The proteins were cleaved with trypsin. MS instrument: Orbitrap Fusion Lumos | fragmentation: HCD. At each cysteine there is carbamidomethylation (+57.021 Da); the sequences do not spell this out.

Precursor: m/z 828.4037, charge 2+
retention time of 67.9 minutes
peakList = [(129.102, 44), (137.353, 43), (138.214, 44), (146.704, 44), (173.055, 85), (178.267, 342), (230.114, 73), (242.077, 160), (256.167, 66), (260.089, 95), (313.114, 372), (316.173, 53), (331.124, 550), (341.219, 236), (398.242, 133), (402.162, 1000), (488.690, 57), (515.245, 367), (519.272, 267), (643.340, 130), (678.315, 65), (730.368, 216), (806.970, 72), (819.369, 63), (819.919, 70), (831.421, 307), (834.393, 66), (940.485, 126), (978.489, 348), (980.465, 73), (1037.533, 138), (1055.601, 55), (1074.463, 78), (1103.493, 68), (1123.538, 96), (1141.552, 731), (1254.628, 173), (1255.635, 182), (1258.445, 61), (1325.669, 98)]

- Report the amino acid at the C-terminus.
  K (lysine).

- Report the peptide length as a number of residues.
  It has 16 residues.

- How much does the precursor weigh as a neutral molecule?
  It is 1654.793 Da, since (m/z − 1.00728) × 2 gives that value.

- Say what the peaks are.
  341.219 [y3 +PPK], 398.242 [y4 +G], 643.340 [y7 +GTS], 730.368 [y8 +S], 831.421 [y9 +T], 978.489 [y10 +F], 1141.552 [y11 +Y], 1254.628 [y12 +I], 1325.669 [y13 +A], 173.055 [b1 +[Carbamyl]-E], 260.089 [b2 +S], 331.124 [b3 +A], 402.162 [b4 +A], 515.245 [b5 +I], 678.315 [b6 +Y], 129.102 [y1-H2O], 1123.538 [y11-H2O], 242.077 [b2-H2O], 313.114 [b3-H2O], 230.114 [int SAA], 256.167 [int AAI], 1255.635 [y12 isotope]

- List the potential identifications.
  [Carbamyl]-ESAAIYFTSGTSGPPK (confidence 0.90)

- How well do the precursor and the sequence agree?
  Error +5.4 ppm vs. calculated m/z 828.3992.

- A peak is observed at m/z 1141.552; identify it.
  m/z 1141.552 is y11: the last 11 residues (YFTSGTSGPPK), charge 1+.